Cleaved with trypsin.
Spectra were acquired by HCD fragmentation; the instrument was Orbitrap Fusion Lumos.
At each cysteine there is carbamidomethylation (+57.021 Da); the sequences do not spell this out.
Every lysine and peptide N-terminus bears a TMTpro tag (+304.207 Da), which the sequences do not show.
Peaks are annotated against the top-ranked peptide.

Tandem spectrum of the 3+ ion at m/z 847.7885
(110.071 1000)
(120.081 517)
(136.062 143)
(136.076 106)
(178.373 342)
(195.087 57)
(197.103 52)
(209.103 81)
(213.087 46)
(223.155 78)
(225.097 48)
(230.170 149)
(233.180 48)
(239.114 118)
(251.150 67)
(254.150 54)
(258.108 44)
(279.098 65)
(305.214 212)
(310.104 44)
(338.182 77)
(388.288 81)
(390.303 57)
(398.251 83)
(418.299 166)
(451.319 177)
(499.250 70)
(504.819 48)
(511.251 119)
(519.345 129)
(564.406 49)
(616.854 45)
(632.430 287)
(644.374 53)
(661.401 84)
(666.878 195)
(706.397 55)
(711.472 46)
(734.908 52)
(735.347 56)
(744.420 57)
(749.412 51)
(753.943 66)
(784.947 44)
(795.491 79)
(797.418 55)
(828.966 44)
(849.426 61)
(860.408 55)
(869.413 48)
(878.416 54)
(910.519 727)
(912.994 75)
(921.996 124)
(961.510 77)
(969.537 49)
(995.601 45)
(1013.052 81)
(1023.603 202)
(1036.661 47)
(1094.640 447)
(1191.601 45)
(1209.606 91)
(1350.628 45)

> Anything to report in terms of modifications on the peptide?
No, there is none to report.

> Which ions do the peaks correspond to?
499.250 = y4, 1209.606 = y12, 418.299 = b1, 519.345 = b2, 632.430 = b3, 795.491 = b4, 910.519 = b5, 1023.603 = b6, 1094.640 = b7, 666.878 = b9^2, 828.966 = b13^2, 921.996 = b15^2, 1191.601 = y12-H2O, 706.397 = b10-H2O^2, 734.908 = b11-H2O^2, 912.994 = b15-H2O^2, 969.537 = b16-H2O^2, 1013.052 = b17-H2O^2, 390.303 = a1, 197.103 = int SH-CO, 209.103 = int AH, 223.155 = int HI-CO, 225.097 = int SH, 239.114 = int HT, 251.150 = int HI, 254.150 = int PGV, 258.108 = int AAD, 279.098 = int YD, 338.182 = int LSH, 511.251 = int PGVAAD, 110.071 = immonium H, 136.076 = immonium Y, 305.214 = tag ion

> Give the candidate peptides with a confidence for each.
LTLYDIAHTPGVAADLSHIET - very high, 99%

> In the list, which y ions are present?
y4 and y12.